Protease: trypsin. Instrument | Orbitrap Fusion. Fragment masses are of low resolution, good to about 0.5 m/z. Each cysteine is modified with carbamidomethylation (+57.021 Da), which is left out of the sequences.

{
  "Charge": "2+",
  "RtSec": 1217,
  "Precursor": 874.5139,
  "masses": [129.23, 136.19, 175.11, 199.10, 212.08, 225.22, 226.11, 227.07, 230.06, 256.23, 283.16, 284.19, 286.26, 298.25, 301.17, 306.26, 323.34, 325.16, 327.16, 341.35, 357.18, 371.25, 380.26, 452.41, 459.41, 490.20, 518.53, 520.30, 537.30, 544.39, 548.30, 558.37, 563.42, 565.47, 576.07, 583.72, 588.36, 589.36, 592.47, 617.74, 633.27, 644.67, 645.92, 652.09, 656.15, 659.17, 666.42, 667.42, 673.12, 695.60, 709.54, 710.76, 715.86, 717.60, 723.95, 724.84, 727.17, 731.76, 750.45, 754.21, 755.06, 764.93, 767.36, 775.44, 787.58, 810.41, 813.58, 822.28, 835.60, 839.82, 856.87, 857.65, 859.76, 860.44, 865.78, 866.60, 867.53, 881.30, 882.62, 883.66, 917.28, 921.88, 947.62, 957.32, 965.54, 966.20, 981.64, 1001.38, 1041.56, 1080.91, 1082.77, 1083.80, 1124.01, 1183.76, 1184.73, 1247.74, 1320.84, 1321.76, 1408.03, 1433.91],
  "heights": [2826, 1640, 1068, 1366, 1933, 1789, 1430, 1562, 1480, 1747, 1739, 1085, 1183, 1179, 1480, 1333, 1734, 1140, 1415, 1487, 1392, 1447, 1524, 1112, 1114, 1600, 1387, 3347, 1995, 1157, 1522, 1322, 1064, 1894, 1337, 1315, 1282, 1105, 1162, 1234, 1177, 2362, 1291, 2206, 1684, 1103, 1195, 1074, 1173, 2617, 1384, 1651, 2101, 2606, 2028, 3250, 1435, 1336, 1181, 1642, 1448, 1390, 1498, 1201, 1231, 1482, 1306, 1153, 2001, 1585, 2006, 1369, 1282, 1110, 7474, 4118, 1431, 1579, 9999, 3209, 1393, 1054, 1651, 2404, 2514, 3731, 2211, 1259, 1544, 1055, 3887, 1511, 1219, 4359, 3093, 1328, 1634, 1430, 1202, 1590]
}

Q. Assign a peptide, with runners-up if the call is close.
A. KIVSHTTVPVQVGGGIR, confident, 99%

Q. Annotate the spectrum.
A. y1 at 175.11, y5 at 459.41, y6 at 558.37, y9 at 882.62, y10 at 981.64, y11 at 1082.77, y12 at 1183.76, y12^2 at 592.47, y13 at 1320.84, y15^2 at 754.21, b3 at 341.35, b5 at 565.47, b6 at 666.42, b2-17 at 225.22, b3-18 at 323.34, b7-17 at 750.45, precursor-18^2 at 865.78, y9 13C at 883.66, y11 13C at 1083.80, y12 13C at 1184.73, y13 13C at 1321.76

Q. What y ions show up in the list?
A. y1, y5, y6, y9, y10, y11, y12, y13 and y15.

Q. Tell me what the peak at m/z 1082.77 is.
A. m/z 1082.77, ion y11, the last 11 residues (TVPVQVGGGIR), charge 1+.

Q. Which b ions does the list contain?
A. b3, b5 and b6.

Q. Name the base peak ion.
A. The peak at m/z 882.62 is y9: the last 9 residues (PVQVGGGIR), charge 1+.